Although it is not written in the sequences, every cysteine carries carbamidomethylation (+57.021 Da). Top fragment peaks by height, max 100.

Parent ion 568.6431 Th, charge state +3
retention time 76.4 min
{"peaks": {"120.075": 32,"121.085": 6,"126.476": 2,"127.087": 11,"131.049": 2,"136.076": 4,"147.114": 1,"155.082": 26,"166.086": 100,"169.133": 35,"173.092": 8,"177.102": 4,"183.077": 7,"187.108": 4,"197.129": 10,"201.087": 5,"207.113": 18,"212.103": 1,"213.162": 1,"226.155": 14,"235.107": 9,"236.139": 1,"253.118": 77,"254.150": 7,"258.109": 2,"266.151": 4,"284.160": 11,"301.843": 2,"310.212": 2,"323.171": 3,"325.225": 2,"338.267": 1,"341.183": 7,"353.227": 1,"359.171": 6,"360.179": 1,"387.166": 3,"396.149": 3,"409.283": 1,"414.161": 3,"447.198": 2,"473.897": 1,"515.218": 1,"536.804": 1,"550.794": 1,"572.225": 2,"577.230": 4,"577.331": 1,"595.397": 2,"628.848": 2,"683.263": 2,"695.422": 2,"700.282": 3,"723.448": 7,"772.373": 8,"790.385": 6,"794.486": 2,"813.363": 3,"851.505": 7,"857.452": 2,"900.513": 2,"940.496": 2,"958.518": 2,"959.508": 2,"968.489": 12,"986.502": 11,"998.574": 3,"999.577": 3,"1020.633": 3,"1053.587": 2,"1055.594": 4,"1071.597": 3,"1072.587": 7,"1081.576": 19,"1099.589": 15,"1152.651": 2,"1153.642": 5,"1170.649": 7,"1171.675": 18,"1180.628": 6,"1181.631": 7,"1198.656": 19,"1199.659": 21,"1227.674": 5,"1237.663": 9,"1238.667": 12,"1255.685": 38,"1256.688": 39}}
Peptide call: EAGFQTRPVLVGPVSF
Match probability: 0.99
Could also be: none
Modifications: none
Calculated mass: 1702.9043 Da
Matched intensity: 73%
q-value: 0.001
Organism: Sordaria macrospora
Observed mass: 1702.907 Da
Termini: one end was not made by the enzyme
Identified fragments: y1 = 166.086, y2 = 253.118, b12 iso1 = 1256.688, b12 = 1255.685, internal-PV-CO = 169.133, internal-GP = 155.082, b11 iso1 = 1199.659, b11 = 1198.656, b10-H2O = 1081.576, y11 = 1171.675, b10 = 1099.589, b9-H2O = 968.489, b12-NH3 = 1238.667, b9 = 986.502, internal-PVS = 284.160, internal-GP-CO = 127.087, internal-PV = 197.129, y2-H2O = 235.107, b12-H2O = 1237.663, b7-H2O = 772.373, a2 = 173.092, internal-GPVS = 341.183, b11-NH3 = 1181.631, b2-H2O = 183.077, internal-VGP = 254.150, b7 = 790.385, b2 = 201.087, internal-VS = 187.108, internal-PVS-H2O = 266.151, b4-H2O = 387.166, a10 = 1071.597, internal-PVL = 310.212, b3 = 258.109, b5-H2O = 515.218, internal-PVLV = 409.283, internal-RPV = 353.227, internal-VL = 213.162

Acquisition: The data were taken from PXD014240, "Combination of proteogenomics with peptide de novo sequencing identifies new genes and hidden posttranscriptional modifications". The sample is from Sordaria macrospora. Sample conditions: strain: R19027 (wild type); genotype: wild type; genome: PRJNA391581; material: mycelium; time: 7 days; medium: BMM liquid medium; method: trypsin digestion, pH 8. For digestion, trypsin was used.